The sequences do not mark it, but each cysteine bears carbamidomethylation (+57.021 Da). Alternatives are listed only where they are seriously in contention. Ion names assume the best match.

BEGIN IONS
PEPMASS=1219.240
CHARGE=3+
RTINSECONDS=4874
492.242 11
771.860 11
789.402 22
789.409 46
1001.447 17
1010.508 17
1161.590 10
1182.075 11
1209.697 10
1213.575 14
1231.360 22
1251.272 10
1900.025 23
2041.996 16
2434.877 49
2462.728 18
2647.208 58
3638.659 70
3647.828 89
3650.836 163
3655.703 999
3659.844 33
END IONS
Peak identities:
ion	m/z
y4	492.242
y7 +PIS	789.409
y20	2041.996
y23²⁺ +ASY	1182.075
b18²⁺	1001.447
b25	2647.208
precursor-NH3³⁺	1213.575
precursor	3655.703
Hits:
1) KTDYDELDVDVASYSVNSLGAGM(+15.99)SIGYPISETSR [60%]

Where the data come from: The protease here was trypsin. Acquisition was done on timsTOF HT.